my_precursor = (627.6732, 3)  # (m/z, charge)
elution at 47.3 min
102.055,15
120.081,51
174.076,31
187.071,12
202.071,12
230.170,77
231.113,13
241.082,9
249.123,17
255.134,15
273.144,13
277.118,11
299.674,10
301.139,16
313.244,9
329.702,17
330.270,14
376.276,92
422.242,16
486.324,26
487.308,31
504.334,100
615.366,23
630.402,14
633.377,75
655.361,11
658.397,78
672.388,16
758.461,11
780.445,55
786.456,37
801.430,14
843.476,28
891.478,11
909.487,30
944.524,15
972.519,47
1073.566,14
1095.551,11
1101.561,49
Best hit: (tmt)-EVK(lac)QGEEFEQK(tmt)
Chance of being right: 0.75
Neutral mass: 1879.998 Da
Ion assignments: [(376.276, "y1"), (504.334, "y2"), (633.377, "y3"), (780.445, "y4"), (909.487, "y5"), (1095.551, "y7"), (658.397, "b3"), (329.702, "b3++"), (786.456, "b4"), (843.476, "b5"), (422.242, "b5++"), (972.519, "b6"), (1101.561, "b7"), (486.324, "y2-H2O"), (487.308, "y2-NH3"), (615.366, "y3-H2O"), (891.478, "y5-H2O"), (630.402, "a3"), (758.461, "a4"), (944.524, "a6"), (1073.566, "a7"), (187.071, "internal GE"), (249.123, "internal EF-CO"), (277.118, "internal EF"), (102.055, "immonium E"), (120.081, "immonium F"), (230.170, "tag ion")]

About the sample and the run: In terms of species, the sample is from Mus musculus. Sample details: strain: C57BL/6J; material: quadriceps muscle; extract: TiO2 phosphopeptide enrichment (acetyl-lysine flow-through); sex: male; mixed groups: young, aged, aged + Corylin, pooled reference. Cleavage enzyme: trypsin. The mass spectrometer was Orbitrap Fusion Lumos.